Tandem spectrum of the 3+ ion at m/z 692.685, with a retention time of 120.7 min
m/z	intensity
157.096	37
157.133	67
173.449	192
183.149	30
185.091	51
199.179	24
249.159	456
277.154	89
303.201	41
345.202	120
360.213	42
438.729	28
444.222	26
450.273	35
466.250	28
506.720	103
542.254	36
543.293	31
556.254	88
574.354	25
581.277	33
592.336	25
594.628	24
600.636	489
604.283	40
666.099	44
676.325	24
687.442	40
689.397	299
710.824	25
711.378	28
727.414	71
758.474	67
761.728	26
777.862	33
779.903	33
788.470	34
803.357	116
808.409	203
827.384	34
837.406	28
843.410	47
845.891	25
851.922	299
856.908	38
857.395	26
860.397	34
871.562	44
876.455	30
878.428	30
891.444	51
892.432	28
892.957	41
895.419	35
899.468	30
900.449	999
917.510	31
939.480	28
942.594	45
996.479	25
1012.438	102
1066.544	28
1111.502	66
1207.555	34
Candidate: YLPSGGAGTLGYEVPAAFGVK plus a sodium ion in place of a proton (+21.982 Da), site not determined
Match probability: 90%
Next best: none
Peak annotations: [(303.201, "y3"), (450.273, "y4"), (592.336, "y6"), (689.397, "y7"), (345.202, "y7^2+"), (788.470, "y8"), (939.480, "y9"), (779.903, "y16^2+"), (808.409, "y17^2+"), (851.922, "y18^2+"), (900.449, "y19^2+"), (600.636, "y19^3+"), (277.154, "b2"), (843.410, "y18-NH3^2+"), (891.444, "y19-H2O^2+"), (899.468, "b10-H2O"), (249.159, "a2"), (157.096, "int GV"), (185.091, "int PS"), (444.222, "int PAAFG"), (543.293, "int PAAFGV")]

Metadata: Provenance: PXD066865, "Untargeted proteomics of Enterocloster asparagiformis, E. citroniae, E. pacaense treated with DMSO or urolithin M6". Experimental condition: material: cell lysate; treatment: vehicle (DMSO); time: 4 h. Digested with trypsin. MS/MS acquired on Orbitrap Fusion.